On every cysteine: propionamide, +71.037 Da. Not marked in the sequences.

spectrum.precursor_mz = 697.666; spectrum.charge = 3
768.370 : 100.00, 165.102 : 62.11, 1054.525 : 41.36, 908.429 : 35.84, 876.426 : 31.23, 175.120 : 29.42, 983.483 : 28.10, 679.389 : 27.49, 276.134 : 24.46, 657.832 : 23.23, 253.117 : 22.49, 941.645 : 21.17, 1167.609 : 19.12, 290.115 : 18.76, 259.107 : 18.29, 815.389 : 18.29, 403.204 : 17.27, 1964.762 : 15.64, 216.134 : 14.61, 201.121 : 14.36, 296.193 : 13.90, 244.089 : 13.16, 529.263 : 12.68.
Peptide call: FQGEDTVM[Oxidation]IASKPYAFDR
Reliability: 90%
Other contenders: n/a
Mods: oxidation on M8
Formula: C93H139N23O30S
Explained intensity: 64%
Organism: Bos taurus
Observed mass: 2089.976 Da
Order not shown by the fragments: F1-Q2, G3-E4, D5-V7, S11-K12, P13-D17
Fragment matches:
175.120  y(1)
201.121  int TV
216.134  int SK
259.107  b(2)-NH3
276.134  b(2)
657.832  y(11)(2+)
768.370  y(6)
815.389  y(14)(2+)
876.426  y(16)-CH4SO(2+)
908.429  y(16)(2+)
983.483  y(8)
1054.525  y(9)
1167.609  y(10)

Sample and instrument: Species sampled: Bos taurus. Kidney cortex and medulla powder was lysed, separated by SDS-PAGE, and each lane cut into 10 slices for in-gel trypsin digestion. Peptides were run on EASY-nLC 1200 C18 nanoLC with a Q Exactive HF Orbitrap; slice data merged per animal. The sample: strain: German Holstein; material: kidney cortex and medulla; medium: total mixed ration, 15% crude protein. The digest was prepared with trypsin. These spectra were measured on Q Exactive HF.